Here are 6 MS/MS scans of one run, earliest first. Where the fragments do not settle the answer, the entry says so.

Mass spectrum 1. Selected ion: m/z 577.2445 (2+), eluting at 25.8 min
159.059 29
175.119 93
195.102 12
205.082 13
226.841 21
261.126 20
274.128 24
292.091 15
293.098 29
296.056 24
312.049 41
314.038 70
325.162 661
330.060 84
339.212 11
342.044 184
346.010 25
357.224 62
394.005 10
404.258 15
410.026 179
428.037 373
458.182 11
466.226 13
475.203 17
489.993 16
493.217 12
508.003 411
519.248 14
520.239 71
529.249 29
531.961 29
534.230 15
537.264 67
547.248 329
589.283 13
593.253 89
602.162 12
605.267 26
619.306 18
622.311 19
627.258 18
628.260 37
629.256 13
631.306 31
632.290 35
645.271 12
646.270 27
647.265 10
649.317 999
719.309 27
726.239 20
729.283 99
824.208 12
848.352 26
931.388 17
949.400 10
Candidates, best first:
* RDDFANETAD, probability 75%
Measured neutral mass: 1152.474 Da
Fragment ions: 205.082 y2; 534.230 b4; 605.267 b5; 719.309 b6; 848.352 b7; 949.400 b8; 475.203 b8^2; 931.388 b8-H2O

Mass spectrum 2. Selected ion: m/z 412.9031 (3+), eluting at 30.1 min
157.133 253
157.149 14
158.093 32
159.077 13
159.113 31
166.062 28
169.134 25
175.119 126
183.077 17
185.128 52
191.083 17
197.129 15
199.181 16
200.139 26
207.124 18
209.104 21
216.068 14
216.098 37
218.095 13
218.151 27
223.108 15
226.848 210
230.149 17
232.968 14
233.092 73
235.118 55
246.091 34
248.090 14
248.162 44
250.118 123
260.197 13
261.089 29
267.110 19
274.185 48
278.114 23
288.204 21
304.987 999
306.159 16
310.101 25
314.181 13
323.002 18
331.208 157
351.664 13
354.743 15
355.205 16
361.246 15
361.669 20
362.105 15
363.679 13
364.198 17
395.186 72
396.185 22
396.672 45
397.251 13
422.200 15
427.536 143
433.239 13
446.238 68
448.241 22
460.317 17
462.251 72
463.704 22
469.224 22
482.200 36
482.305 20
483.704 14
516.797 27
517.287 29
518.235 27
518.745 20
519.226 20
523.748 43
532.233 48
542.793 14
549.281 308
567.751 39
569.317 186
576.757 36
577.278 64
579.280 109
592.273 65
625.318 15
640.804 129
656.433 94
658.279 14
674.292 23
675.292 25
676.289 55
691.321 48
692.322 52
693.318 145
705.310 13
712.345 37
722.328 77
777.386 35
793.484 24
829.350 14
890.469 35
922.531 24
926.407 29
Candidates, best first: unassigned
Measured neutral mass: 1235.687 Da

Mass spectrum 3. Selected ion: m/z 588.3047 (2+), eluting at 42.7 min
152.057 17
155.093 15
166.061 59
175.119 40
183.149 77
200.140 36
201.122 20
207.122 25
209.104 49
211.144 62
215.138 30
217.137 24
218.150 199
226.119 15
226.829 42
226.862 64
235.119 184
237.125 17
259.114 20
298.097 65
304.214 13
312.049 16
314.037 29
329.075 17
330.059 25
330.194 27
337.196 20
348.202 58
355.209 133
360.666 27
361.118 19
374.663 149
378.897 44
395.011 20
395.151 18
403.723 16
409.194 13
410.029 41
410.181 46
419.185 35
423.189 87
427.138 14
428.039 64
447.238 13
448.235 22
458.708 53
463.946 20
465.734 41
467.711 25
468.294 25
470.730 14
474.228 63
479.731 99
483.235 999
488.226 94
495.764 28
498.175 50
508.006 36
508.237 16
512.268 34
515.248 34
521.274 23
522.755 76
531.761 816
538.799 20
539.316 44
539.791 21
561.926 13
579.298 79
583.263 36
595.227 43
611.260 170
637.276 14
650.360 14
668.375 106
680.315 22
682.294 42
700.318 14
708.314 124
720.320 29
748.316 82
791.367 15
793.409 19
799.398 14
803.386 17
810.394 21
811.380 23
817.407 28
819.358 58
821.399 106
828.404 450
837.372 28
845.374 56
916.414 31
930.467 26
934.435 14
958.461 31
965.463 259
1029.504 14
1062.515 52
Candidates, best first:
* IPHC[Carbamidomethyl]EAIHAK, probability 99%
Modified residues: carbamidomethylation on C4 | Measured neutral mass: 1174.595 Da | Residues whose order the peaks leave open: none
Fragment ions: 218.150 y2; 355.209 y3; 468.294 y4; 668.375 y6; 828.404 y7; 965.463 y8; 483.235 y8^2; 1062.515 y9; 531.761 y9^2; 211.144 b2; 348.202 b3; 508.237 b4; 637.276 b5; 708.314 b6; 821.399 b7; 958.461 b8; 479.731 b8^2; 1029.504 b9; 515.248 b9^2; 200.140 y2-H2O; 201.122 y2-NH3; 337.196 y3-H2O; 650.360 y6-H2O; 810.394 y7-H2O; 811.380 y7-NH3; 474.228 y8-H2O^2; 522.755 y9-H2O^2; 330.194 b3-H2O; 803.386 b7-H2O; 470.730 b8-H2O^2; 183.149 a2; 680.315 a6; 930.467 a8; 579.298 prec-H2O^2; 207.122 internal-PH-CO; 209.104 internal-HA; 235.119 internal-PH; 298.097 internal-HC[Carbamidomethyl]; 361.118 internal-C[Carbamidomethyl]EA; 395.151 internal-PHC[Carbamidomethyl]; 427.138 internal-HC[Carbamidomethyl]E; 498.175 internal-HC[Carbamidomethyl]EA; 595.227 internal-PHC[Carbamidomethyl]EA

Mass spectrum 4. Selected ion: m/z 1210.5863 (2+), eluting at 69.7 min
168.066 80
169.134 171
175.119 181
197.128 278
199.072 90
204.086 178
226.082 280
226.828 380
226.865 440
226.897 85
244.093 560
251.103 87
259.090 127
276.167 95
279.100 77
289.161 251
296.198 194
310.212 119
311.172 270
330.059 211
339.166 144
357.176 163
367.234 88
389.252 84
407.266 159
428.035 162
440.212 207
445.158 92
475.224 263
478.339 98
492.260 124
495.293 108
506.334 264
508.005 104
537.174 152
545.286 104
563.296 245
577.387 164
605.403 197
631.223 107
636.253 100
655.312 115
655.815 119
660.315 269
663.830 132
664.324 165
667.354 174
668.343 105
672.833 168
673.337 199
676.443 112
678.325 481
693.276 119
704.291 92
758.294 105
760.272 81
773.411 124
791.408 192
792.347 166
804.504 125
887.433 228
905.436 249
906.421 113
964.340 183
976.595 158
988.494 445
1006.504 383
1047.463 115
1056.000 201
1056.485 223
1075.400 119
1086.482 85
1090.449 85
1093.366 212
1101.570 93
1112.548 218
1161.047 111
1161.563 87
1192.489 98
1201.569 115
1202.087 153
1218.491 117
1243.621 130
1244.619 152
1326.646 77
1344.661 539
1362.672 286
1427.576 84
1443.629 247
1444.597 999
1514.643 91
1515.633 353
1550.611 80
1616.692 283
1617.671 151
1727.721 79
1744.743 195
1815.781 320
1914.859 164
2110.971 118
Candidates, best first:
* VPLPVVAQTAPEQQEENN[Deamidated]ADNR, probability 80%
* VPLPVVAQTAPEQQEEN[Deamidated]NADNR, probability 15%
Too few site-determining ions to place the modification firmly.
Measured neutral mass: 2419.158 Da
Fragment ions (top candidate): 175.119 y1; 289.161 y2; 475.224 y4; 704.291 y6; 1090.449 y9; 1218.491 y10; 1444.597 y12; 1515.633 y13; 1616.692 y14; 1744.743 y15; 1815.781 y16; 1914.859 y17; 2110.971 y19; 1056.000 y19^2; 1112.548 y20^2; 1161.047 y21^2; 197.128 b2; 310.212 b3; 407.266 b4; 506.334 b5; 605.403 b6; 676.443 b7; 804.504 b8; 976.595 b10; 1427.576 y12-NH3; 1727.721 y15-NH3; 1047.463 y19-NH3^2; 389.252 b4-H2O; 169.134 a2; 478.339 a5; 1201.569 prec-H2O^2; 1202.087 prec-NH3^2; 296.198 internal-PVV; 367.234 internal-PVVA; 495.293 internal-PVVAQ

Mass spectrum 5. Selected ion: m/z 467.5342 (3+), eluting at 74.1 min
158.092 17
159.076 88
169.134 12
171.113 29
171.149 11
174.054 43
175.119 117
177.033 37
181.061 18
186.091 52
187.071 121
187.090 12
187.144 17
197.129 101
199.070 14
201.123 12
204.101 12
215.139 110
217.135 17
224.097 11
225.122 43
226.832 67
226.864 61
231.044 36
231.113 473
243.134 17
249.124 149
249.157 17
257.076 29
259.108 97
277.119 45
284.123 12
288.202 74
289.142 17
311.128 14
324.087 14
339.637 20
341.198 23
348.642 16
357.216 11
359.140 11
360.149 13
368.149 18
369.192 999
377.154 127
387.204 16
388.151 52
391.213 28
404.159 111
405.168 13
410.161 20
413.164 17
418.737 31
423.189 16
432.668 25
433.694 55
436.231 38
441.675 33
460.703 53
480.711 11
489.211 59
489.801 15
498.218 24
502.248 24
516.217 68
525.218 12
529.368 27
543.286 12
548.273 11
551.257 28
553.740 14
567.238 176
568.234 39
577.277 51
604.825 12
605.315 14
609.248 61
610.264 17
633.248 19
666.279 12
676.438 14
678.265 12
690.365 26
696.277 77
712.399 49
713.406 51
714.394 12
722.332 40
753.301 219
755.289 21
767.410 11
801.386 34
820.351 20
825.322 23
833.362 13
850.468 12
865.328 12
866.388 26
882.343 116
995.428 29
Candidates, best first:
* EFELGEC[Glutathione]LR, probability 90%
Modified residues: glutathionylation on C7 | Measured neutral mass: 1399.581 Da | Residues whose order the peaks leave open: E1-F2
Fragment ions: 175.119 y1; 288.202 y2; 696.277 y3; 348.642 y3^2; 825.322 y4; 413.164 y4^2; 882.343 y5; 441.675 y5^2; 995.428 y6; 498.218 y6^2; 277.119 b2; 158.092 y1-NH3; 678.265 y3-H2O; 404.159 y4-H2O^2; 432.668 y5-H2O^2; 489.211 y6-H2O^2; 259.108 b2-H2O; 388.151 b3-H2O; 249.124 a2

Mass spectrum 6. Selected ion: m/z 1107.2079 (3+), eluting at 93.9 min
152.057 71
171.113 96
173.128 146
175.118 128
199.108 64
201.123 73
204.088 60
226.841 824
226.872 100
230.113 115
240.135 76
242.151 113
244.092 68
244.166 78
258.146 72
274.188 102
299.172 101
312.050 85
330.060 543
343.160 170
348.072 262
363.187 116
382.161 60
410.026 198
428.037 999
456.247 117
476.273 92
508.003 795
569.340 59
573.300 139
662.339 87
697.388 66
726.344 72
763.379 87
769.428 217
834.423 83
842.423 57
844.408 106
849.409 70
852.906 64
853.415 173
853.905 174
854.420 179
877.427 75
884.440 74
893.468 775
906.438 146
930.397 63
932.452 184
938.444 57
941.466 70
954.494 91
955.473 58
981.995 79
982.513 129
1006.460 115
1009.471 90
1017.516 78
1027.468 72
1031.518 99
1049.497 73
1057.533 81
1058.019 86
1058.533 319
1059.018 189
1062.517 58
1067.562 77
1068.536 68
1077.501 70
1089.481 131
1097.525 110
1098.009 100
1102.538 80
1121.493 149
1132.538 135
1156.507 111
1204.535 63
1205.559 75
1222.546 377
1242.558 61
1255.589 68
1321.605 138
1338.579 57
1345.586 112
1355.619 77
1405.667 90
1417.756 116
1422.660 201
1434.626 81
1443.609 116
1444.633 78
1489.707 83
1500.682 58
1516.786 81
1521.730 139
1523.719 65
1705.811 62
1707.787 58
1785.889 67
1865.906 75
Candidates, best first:
* VNEILQADAINGTDNEVVTVTDENTGEISEK at M+2, probability 90%
Modified residues: none | Measured neutral mass: 3318.602 Da (M+2 peak) | Residues whose order the peaks leave open: V1-E3, A7-A9, N11-D14, N15-V17, G26-E27, S29-K31
Fragment ions: 363.187 y3; 476.273 y4; 662.339 y6; 763.379 y7; 877.427 y8; 1006.460 y9; 1121.493 y10; 1222.546 y11; 1321.605 y12; 1422.660 y13; 1521.730 y14; 932.452 y17^2; 343.160 b3; 456.247 b4; 569.340 b5; 697.388 b6; 954.494 b9; 1067.562 b10; 258.146 y2-H2O; 1204.535 y11-H2O

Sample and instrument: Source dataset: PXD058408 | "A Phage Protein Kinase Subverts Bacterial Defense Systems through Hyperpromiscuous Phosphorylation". Sample source (organism): Escherichia coli. Cells were lysed in guanidinium buffer, proteins precipitated on filter plates and digested with trypsin, and phosphopeptides enriched with Fe-NTA beads. The sample: material: cells. Cleavage enzyme: trypsin. Spectra were acquired by HCD fragmentation.